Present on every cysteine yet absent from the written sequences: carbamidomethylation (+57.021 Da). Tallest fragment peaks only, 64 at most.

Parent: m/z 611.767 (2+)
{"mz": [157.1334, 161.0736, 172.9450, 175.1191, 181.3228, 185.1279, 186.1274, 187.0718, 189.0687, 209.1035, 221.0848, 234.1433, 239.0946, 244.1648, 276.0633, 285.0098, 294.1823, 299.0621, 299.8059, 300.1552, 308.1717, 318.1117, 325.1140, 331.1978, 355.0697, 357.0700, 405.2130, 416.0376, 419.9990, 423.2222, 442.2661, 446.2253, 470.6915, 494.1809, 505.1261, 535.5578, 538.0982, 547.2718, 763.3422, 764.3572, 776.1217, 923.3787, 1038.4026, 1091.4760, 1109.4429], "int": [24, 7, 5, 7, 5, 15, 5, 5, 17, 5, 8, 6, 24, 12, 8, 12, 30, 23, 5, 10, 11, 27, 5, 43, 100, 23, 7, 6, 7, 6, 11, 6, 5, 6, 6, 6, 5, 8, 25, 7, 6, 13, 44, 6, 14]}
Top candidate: LADCSETDPSK, 99%
Modifications: only the fixed ones
Share of listed intensity explained: 33%
Protein: Type 2 topoisomerase subunit B (gyrB, O67137)
Neutral mass: 1221.519 Da
Residues the ladder does not order: S5-E6, S10-K11
Annotated peaks: y9+ (1038.4026); y3+ (331.1978); y7+ (763.3422); a2+ (157.1334); b2+ (185.1279); y10+ (1109.4429); y8+ (923.3787); b3+ (300.1552); y5+ (547.2718); y4+ (446.2253); y2+ (234.1433)

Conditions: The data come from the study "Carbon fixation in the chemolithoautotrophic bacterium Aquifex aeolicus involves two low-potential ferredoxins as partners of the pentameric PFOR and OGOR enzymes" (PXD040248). Species sampled: Aquifex aeolicus. Sample details: strain: VF5; material: cells; medium: SME mineral medium with thiosulfate under H2/CO2; time: late exponential phase; extract: total protein extract (5% SDS), S-Trap digestion. Digestion protease: trypsin. Tandem mass spectra were obtained on Q Exactive by means of HCD fragmentation.